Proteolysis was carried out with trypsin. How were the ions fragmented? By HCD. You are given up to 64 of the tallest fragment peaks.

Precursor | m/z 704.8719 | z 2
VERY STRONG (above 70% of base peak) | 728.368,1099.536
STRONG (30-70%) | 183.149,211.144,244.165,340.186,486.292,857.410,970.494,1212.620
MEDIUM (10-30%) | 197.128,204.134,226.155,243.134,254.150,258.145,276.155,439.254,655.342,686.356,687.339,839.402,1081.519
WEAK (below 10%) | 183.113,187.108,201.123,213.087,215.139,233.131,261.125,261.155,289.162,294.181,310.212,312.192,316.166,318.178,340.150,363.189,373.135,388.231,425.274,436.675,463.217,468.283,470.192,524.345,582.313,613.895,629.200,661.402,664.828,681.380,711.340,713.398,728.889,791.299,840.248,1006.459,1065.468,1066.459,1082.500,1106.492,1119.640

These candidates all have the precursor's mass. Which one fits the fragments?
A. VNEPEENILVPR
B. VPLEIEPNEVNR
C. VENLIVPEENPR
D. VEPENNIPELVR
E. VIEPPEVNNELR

B. Match counts for b and y ions: 1 for A, 12 for B, 1 for C, 1 for D and 3 for E.

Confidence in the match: 0.99
Ions assigned: 183.149 internal PL-CO; 197.128 b2; 211.144 internal PL; 215.139 internal LE-CO; 243.134 internal LE; 289.162 y2; 310.212 b3; 340.186 internal PLE; 388.231 y3; 439.254 b4; 582.313 internal PLEIE; 655.342 y11++; 681.380 b6; 711.340 y6-NH3; 728.368 y6; 839.402 y7-H2O; 857.410 y7; 970.494 y8; 1081.519 y9-H2O; 1099.536 y9; 1212.620 y10